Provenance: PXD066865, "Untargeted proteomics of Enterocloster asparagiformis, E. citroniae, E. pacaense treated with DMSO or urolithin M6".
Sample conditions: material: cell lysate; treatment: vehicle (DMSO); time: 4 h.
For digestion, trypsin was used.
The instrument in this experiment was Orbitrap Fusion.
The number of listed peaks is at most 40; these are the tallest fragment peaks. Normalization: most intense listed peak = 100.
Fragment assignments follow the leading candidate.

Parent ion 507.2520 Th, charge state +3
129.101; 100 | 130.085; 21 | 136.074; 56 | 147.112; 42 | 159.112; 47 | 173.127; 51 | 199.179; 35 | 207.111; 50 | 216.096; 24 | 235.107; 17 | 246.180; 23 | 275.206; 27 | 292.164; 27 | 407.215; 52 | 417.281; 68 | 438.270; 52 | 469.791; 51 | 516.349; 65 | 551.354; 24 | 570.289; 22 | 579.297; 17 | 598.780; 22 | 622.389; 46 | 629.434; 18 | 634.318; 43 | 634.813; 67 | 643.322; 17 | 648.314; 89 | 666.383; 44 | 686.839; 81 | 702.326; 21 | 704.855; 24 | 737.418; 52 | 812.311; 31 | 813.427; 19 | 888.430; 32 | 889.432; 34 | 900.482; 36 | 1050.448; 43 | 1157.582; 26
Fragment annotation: 147.11 is y1 +K, 275.21 is y2 +K, 438.27 is y3 +Y, 551.35 is y4 +I, 622.39 is y5 +A, 737.42 is y6 +D, 900.48 is y7 +Y, 1157.58 is y9 +EQ, 579.30 is y9^2, 643.32 is y10^2 +Q, 686.84 is y11^2 +S, 235.11 is b2 +FS, 129.10 is y1-H2O, 130.09 is y1-NH3, 570.29 is y9-H2O^2, 634.32 is y10-H2O^2, 634.81 is y10-NH3^2, 207.11 is a2, 216.10 is internal-SQ, 292.16 is internal-YK, 136.07 is imm. Y
Possible identities: {"FSQEQYDAIYKK": "confident, 99%"}
Elemental formula: C70H102N16O22
Monoisotopic mass: 1518.7355 Da
Intensity explained: 52%
Cleavages seen: 10 of 11
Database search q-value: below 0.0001
Source protein: BMP family ABC transporter substrate-binding protein (WMQ36_22430, A0ABV1DCK1)
Location: 349-360
Protein's organism: Enterocloster hominis
Order taken from the database: E4-Q5
Probable second peptide in the scan: SVKELSDELVAAKK, charge 3, m/z 506.29; its peaks: 417.28 is y4, 516.35 is y5, 629.43 is y6, 888.43 is b8